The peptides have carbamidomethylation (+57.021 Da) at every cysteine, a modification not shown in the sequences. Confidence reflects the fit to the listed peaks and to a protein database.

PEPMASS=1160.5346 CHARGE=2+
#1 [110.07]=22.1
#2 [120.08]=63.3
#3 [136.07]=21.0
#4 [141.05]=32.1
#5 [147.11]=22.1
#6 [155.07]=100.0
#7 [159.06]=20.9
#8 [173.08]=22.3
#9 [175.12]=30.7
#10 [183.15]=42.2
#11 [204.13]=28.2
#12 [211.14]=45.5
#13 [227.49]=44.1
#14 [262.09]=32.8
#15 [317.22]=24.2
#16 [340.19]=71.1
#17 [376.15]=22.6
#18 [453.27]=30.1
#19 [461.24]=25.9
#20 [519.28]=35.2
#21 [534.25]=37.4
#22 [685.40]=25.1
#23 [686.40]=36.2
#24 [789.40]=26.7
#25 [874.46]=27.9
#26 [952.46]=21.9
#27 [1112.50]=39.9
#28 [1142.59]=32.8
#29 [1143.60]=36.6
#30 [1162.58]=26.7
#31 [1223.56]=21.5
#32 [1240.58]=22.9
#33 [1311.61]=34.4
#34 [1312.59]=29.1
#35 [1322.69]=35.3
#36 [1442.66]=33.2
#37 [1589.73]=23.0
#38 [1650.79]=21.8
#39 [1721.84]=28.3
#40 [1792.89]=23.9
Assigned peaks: 147.11 -> y1, 204.13 -> y2, 317.22 -> y3, 519.28 -> y5, 789.40 -> y8, 952.46 -> y9, 1112.50 -> y10, 1240.58 -> y11, 1311.61 -> y12, 1442.66 -> y13, 1589.73 -> y14, 376.15 -> b3, 340.19 -> PLE internal, 453.27 -> PLEL internal, 120.08 -> imm. F, 136.07 -> imm. Y
Sequence: DYPLELFMAQCYGNVSDLGK
Confidence: 99%
PTMs: only the fixed ones
Chemical formula: C103H154N24O33S2
Matched intensity: 39%
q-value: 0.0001
From protein: 2-oxoisovalerate dehydrogenase subunit alpha, mitochondrial (BCKDHA, P11178)
Position in protein: 178-197
Organism: Bos taurus

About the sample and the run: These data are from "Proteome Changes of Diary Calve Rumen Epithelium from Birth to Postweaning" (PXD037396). Source species: Bos taurus. The sample: strain: Holstein; material: rumen epithelium. The digesting enzyme was trypsin. Acquisition: HCD on Q Exactive HF.